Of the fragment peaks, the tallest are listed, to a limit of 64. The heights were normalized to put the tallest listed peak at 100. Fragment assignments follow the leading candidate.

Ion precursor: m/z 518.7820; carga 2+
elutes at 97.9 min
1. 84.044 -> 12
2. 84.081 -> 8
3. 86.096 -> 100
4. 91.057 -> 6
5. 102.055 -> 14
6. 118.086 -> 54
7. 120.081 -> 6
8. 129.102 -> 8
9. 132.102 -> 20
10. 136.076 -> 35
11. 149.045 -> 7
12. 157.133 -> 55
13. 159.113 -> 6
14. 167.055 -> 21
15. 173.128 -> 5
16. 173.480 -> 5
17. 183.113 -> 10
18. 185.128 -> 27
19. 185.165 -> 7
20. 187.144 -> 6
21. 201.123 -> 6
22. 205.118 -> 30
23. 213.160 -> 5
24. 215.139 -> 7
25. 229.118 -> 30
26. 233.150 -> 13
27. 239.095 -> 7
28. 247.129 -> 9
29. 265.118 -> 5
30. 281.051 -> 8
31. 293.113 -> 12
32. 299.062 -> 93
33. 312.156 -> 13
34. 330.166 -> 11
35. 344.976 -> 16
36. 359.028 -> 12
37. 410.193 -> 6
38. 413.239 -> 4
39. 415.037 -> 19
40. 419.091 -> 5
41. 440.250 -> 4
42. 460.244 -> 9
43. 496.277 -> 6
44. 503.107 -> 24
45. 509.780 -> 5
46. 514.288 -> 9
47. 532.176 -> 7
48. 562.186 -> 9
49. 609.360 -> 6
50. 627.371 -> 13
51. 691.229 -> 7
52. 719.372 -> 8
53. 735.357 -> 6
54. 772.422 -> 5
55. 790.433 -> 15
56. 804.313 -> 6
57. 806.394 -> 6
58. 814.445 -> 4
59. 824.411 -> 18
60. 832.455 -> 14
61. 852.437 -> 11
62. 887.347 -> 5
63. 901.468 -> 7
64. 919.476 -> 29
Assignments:
- imm(L/I), 86.096
- a2, 157.133
- y1, 118.086
- imm(Y), 136.076
- y2-18, 229.118
- b8, 919.476
- b2, 185.128
- b7, 790.433
- imm(E), 102.055
- b6, 627.371
- internal LDT-18, 312.156
- imm(E-18), 84.044
- internal YE, 293.113
- y7, 852.437
- internal LDT, 330.166
- b5, 514.288
- y2, 247.129
- b8-18, 901.468
- internal TL, 215.139
- y3, 410.193
- b5-18, 496.277
- internal TL-28, 187.144
- b6-18, 609.360
- internal YE-28, 265.118
- precursor-18^2, 509.780
- b7-18, 772.422
- b4, 413.239
Assignment: AILDTLYEV
How sure: confident, 99%
PTMs: none
Formula: C48H77N9O16
Calculated mass: 1035.5488 Da
Bond coverage: 6 of 8
Protein: Pleckstrin homology domain-containing family A member 8 (PLEKHA8, Q96JA3)
Residues: 502-510
Order taken from the database: A1-I2, L3-D4

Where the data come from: The sample under study is from Homo sapiens. Recorded for this sample: run type: fraction series; strain: SK-N-MC expressing HLA-A*02:01; material: cells; health: Ewing sarcoma; treatment: interferon gamma; dose: 100 IU/mL; time: 24 h; extract: HLA class I peptides (bb7.2 immunoprecipitation); fraction: 9. No protease was added before measurement. Fragmentation: HCD; instrument: Orbitrap Fusion.